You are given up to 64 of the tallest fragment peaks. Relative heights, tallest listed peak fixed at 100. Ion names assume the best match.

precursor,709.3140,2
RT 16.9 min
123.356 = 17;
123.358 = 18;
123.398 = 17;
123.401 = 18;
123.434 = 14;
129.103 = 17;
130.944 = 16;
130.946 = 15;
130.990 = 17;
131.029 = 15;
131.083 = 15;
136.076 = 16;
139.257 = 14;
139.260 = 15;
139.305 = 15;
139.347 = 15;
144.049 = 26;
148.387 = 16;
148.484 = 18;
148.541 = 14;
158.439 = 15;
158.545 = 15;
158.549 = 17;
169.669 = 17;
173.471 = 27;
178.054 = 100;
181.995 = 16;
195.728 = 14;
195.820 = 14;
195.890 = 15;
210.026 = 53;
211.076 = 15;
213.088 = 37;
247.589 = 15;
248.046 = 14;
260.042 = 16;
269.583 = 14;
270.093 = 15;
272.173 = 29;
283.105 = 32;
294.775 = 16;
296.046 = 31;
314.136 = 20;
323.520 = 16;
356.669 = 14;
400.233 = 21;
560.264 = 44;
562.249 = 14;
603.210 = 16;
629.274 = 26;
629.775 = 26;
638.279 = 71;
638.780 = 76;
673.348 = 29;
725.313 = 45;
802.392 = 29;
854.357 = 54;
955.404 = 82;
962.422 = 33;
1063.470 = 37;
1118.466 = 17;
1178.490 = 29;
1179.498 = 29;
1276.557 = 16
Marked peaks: [(272.173, "y2"), (314.136, "internal PDT"), (400.233, "y4"), (560.264, "y5"), (603.210, "internal PDTC(cam)E"), (629.274, "y11-18^2"), (629.775, "y11-18^2 iso1"), (638.279, "y11^2"), (638.780, "y11^2 iso1"), (673.348, "y6"), (802.392, "y7"), (962.422, "y8"), (1063.470, "y9"), (1178.490, "y10"), (1179.498, "y10 iso1")]
Putative peptide: AAPDTC(cam)EIC(cam)GAPR [firm]
Formula: C56H92N18O21S2; Calculated mass: 1416.6126 Da; Precursor error: +0.6 ppm; Backbone bonds with an ion: 9 of 12; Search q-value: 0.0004; Source protein: Rubrerythrin (KsCSTR_42750, A0A2C9CI92); Organism: Kuenenia stuttgartiensis; Measured neutral mass: 1416.613 Da

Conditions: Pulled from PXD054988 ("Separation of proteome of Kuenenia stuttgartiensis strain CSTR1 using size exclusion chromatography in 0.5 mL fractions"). Sample organism: Candidatus Kuenenia stuttgartensis. French press lysis, SEC (Superdex 200, 100 mM ammonium bicarbonate), GAPDH internal standard, DTT/IAA, trypsin digestion, C18 desalting, nano-LC-MS/MS on Orbitrap Fusion, 60 min gradient. Sample conditions: run type: fraction series; strain: CSTR1; material: cell extract; extract: size exclusion fraction F18 (0.5 mL); fraction: F18. Proteolysis: trypsin. Instrument used: Orbitrap Fusion. Fragmentation used: HCD.